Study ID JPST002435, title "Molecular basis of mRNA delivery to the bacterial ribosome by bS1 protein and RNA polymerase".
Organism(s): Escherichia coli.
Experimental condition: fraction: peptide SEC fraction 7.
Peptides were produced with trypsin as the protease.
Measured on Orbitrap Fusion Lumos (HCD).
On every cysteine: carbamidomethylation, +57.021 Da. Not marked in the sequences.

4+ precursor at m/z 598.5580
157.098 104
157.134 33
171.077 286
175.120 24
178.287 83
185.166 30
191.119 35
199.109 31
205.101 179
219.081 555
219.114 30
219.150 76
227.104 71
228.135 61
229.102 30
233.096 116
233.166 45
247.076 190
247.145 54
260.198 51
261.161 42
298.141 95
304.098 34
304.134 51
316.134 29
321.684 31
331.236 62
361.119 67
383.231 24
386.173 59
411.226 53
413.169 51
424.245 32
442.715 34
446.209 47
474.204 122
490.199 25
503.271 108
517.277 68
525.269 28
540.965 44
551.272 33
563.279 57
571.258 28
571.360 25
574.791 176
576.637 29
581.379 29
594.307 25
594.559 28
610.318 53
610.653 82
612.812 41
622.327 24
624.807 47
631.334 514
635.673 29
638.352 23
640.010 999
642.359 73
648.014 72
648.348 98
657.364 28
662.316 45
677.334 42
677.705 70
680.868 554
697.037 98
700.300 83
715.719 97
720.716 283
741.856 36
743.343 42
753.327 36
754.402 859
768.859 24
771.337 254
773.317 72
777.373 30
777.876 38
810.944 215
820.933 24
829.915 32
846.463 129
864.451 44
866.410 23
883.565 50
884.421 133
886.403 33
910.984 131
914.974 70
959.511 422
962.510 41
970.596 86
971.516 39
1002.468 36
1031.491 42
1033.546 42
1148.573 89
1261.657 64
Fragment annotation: none made
Possible identities: none found
Neutral mass: 2390.203 Da